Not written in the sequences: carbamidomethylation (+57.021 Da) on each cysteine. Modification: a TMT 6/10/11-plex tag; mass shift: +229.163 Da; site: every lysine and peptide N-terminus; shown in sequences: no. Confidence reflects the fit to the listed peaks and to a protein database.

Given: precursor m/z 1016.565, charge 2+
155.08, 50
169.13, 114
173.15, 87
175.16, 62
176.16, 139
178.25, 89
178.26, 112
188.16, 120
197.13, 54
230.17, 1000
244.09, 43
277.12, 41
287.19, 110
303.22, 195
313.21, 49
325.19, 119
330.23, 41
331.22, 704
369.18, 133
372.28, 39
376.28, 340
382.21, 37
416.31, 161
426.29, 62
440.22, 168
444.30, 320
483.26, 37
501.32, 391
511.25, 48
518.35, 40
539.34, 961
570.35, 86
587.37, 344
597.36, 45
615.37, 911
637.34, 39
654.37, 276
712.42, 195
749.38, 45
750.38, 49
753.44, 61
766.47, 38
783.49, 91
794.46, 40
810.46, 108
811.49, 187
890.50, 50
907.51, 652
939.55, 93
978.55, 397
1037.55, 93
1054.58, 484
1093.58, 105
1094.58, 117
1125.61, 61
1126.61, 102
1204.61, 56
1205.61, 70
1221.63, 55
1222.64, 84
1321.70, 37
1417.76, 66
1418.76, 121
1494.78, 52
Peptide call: TIGNPVQDAPGVDYK
Estimated probability: 99%
Modifications: only the fixed ones
Bonds covered: 14 of 14
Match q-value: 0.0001
From protein: ATP-dependent DNA helicase (Dhaf_1514, B8FP41)
Protein positions: 693-707
Protein's organism: Desulfitobacterium hafniense
Measured neutral mass: 2031.115 Da
Residues whose order the peaks leave open: none
Interpreted peaks:
155.08, 50 PG internal
169.13, 114 PV-CO internal
173.15, 87 unknown
175.16, 62 unknown
176.16, 139 unknown
178.25, 89 unknown
178.26, 112 unknown
188.16, 120 unknown
197.13, 54 PV internal
230.17, 1000 intact tag
244.09, 43 QD internal
277.12, 41 unknown
287.19, 110 unknown
303.22, 195 a1
313.21, 49 unknown
325.19, 119 PVQ internal
330.23, 41 unknown
331.22, 704 b1
369.18, 133 PGVD internal
372.28, 39 unknown
376.28, 340 y1
382.21, 37 IGNP internal
416.31, 161 a2
426.29, 62 b2-H2O
440.22, 168 PVQD internal
444.30, 320 b2
483.26, 37 unknown
501.32, 391 b3
511.25, 48 PVQDA internal
518.35, 40 unknown
539.34, 961 y2
570.35, 86 unknown
587.37, 344 a4
597.36, 45 b4-H2O
615.37, 911 b4
637.34, 39 y3-NH3
654.37, 276 y3
712.42, 195 b5
749.38, 45 unknown
750.38, 49 unknown
753.44, 61 y4
766.47, 38 unknown
783.49, 91 a6
794.46, 40 b6-NH3
810.46, 108 y5
811.49, 187 b6
890.50, 50 unknown
907.51, 652 y6
939.55, 93 b7
978.55, 397 y7
1037.55, 93 b8-NH3
1054.58, 484 b8
1093.58, 105 y8
1094.58, 117 y8 iso1
1125.61, 61 b9
1126.61, 102 unknown
1204.61, 56 y9-NH3
1205.61, 70 y9-NH3 iso1
1221.63, 55 y9
1222.64, 84 unknown
1321.70, 37 unknown
1417.76, 66 y11
1418.76, 121 unknown
1494.78, 52 unknown

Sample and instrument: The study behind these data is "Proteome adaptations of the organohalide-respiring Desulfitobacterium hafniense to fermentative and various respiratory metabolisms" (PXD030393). The sample was taken from Desulfitobacterium hafniense DCB-2. Digestion enzyme: trypsin. How were the spectra acquired? On Orbitrap Fusion Lumos, using HCD.